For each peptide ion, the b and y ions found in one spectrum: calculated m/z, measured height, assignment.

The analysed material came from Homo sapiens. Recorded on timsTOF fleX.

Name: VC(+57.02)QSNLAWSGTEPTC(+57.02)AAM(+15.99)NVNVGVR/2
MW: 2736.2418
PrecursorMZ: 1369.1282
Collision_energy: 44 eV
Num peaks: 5
331.209 899 y3
475.197 999 b4
773.361 839 b7
1333.584 500 b12
1404.672 919 y13

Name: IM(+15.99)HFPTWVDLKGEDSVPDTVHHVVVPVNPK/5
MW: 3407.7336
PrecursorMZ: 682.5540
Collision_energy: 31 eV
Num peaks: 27
494.801 557 y9++
545.254 278 b4
554.330 645 y5
563.330 588 y10++
612.864 278 y11++
628.810 645 b10++
642.307 278 b5
653.398 266 y6
663.388 455 y12++
692.858 784 b11++
720.902 278 y13++
721.368 310 b12++
743.354 443 b6
752.466 240 y7
769.428 999 y14++
785.890 449 b13++
843.403 411 b14++
851.535 297 y8
862.478 392 y16++
886.919 367 b15++
929.434 417 b7
936.453 278 b16++
984.513 297 y18++
988.594 247 y9
1028.502 335 b8
1125.653 322 y10
1256.613 335 b10

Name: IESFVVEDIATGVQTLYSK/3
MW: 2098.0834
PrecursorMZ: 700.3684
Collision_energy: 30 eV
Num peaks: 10
498.772 691 y9++
534.290 999 y10++
576.303 878 b5
675.371 523 b6
739.398 570 y6
838.467 205 y7
895.488 112 y8
919.441 168 b8
996.536 336 y9
1067.573 84 y10

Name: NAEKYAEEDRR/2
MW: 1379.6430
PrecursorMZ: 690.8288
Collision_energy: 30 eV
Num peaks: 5
575.290 897 y4
806.368 775 b7
938.433 184 y7
1050.438 999 b9
1195.570 510 y9

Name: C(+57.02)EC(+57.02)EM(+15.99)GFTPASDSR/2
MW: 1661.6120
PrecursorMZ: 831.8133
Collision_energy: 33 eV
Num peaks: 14
262.151 400 y2
464.210 999 y4
579.154 326 b4
632.300 494 y6
726.189 558 b5
733.348 652 y7
783.211 379 b6
880.416 168 y8
930.279 463 b7
937.437 484 y9
1031.327 747 b8
1084.473 315 y10
1213.515 589 y11
1401.476 536 b12

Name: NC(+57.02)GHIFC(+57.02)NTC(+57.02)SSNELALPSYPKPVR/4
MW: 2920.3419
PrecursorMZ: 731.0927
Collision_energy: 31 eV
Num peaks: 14
371.240 597 y3
445.176 532 b7++
472.272 815 y8++
552.721 825 b9++
564.332 890 y10++
596.388 402 y5
620.874 999 y11++
742.417 543 y13++
785.933 901 y14++
829.449 749 y15++
889.344 239 b7
943.536 565 y8
1003.387 98 b8
1264.466 434 b10

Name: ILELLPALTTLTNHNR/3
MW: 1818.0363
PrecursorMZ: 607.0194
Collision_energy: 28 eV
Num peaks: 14
356.218 494 b3
469.302 309 b4
535.291 762 y9++
540.264 258 y4
619.336 999 y11++
641.311 453 y5
675.878 917 y12++
732.420 268 y13++
754.395 783 y6
796.941 113 y14++
855.443 412 y7
956.491 525 y8
1069.575 340 y9
1237.665 103 y11

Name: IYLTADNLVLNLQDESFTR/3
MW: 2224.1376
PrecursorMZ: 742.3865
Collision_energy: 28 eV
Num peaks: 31
277.155 404 b2
390.239 330 b3
423.235 149 y3
441.701 839 y7++
491.286 526 b4
498.243 430 y8++
510.267 260 y4
555.265 542 y9++
562.324 287 b5
611.807 898 y10++
639.310 468 y5
661.341 462 y11++
677.350 165 b6
717.883 404 y12++
754.337 781 y6
774.904 276 y13++
791.393 112 b7
867.936 282 y15++
882.395 999 y7
904.477 723 b8
918.460 298 y16++
975.002 244 y17++
995.479 521 y8
1003.546 441 b9
1056.534 351 y18++
1109.522 824 y9
1116.630 197 b10
1222.606 377 y10
1230.673 101 b11
1321.675 250 y11
1434.759 223 y12